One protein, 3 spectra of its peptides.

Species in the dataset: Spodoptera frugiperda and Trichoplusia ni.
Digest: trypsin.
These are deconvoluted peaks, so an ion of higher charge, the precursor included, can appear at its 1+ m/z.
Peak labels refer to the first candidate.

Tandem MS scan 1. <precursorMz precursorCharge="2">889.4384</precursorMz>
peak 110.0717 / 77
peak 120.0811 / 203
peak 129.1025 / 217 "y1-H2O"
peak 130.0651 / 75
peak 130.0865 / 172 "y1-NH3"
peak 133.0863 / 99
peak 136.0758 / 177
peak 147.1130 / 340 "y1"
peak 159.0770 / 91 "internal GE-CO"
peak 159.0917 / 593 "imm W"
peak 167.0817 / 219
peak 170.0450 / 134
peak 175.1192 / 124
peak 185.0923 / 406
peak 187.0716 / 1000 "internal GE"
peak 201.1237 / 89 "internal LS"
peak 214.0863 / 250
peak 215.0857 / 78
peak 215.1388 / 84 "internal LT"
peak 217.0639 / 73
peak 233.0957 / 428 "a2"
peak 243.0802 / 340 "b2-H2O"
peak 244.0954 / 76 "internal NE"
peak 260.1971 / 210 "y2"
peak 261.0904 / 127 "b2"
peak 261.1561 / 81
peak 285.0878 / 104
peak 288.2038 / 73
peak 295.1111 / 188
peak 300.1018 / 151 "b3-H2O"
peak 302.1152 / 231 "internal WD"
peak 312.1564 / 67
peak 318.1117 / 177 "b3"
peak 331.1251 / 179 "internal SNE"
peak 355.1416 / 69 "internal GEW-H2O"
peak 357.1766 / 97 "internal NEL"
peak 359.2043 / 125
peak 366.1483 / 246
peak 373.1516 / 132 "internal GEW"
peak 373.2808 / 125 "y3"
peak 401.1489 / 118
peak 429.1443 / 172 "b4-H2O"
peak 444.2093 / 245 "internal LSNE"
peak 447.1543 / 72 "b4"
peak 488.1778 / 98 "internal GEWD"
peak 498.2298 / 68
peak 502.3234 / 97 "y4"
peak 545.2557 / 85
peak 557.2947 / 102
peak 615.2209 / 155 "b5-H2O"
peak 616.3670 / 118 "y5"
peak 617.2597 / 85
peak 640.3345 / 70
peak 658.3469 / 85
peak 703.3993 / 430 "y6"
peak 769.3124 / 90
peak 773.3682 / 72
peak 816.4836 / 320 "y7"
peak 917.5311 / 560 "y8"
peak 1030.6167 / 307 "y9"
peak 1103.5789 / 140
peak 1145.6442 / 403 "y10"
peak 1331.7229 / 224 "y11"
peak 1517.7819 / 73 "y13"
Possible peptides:
1) EMGEWDLTLSNELIK 99%

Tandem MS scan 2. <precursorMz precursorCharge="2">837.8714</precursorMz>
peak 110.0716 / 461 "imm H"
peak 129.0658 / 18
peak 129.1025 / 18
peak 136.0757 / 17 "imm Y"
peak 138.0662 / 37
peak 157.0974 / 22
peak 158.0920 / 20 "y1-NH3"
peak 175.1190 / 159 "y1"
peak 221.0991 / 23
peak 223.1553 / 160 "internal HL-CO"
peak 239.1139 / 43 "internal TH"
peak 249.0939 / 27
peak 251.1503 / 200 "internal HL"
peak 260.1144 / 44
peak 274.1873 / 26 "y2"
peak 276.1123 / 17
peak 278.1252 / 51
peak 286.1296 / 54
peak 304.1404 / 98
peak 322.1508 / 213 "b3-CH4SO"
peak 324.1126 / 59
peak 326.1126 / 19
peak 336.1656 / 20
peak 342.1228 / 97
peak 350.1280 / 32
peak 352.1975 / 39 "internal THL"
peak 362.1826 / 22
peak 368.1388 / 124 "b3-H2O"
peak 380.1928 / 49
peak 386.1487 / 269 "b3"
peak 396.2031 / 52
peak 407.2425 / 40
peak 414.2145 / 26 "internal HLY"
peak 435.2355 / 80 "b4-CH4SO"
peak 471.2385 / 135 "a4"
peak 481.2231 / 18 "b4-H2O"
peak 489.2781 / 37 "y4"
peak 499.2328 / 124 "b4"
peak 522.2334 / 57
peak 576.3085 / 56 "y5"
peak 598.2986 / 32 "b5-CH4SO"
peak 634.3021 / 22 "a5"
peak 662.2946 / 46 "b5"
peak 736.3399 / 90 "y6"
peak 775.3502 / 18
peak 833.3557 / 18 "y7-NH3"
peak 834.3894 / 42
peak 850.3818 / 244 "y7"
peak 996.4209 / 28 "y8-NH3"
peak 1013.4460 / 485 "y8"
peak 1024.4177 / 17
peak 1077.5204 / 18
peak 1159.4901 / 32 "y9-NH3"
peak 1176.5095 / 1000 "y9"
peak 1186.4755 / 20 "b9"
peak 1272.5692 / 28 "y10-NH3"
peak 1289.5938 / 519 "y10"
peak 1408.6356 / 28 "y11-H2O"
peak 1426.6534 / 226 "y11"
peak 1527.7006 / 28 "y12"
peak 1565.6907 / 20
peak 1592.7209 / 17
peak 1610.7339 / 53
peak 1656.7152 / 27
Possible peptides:
1) M(+15.99)THLYYNC(+57.02)SSQVR 99%

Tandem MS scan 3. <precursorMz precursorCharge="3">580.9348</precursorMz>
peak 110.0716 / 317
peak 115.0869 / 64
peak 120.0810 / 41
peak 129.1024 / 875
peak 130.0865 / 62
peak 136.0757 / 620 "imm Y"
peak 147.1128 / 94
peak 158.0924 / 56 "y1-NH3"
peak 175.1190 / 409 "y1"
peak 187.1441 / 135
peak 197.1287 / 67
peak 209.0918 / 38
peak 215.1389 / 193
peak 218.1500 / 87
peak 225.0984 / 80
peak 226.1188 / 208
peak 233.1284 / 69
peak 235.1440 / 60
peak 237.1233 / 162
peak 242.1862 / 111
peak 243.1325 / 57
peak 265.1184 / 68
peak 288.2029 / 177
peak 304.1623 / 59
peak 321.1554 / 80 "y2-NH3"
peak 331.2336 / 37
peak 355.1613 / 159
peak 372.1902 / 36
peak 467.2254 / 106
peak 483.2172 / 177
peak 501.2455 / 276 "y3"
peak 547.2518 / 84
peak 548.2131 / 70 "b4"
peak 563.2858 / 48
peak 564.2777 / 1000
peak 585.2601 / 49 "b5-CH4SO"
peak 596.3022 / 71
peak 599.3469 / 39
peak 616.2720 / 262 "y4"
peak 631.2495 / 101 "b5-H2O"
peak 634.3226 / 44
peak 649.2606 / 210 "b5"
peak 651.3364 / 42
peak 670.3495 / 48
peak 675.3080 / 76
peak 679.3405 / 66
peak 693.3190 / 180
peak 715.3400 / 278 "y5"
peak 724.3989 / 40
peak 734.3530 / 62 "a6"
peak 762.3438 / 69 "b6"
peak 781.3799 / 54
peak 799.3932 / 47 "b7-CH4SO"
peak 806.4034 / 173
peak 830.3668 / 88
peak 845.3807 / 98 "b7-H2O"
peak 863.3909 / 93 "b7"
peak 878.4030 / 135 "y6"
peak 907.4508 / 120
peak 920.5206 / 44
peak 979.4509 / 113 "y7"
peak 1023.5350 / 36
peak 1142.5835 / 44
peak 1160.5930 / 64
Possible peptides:
1) M(+15.99)RDETITYVDYYR 99%

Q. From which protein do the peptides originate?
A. Piwi-like protein Siwi (LOC118265711, A0A2H1VJ96, Spodoptera frugiperda).

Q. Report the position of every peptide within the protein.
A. MRDETITYVDYYR (365-377), EMGEWDLTLSNELIK (466-480), MTHLYYNCSSQVR (845-857).

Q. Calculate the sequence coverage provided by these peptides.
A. Coverage: 41 of 891 residues, 5%.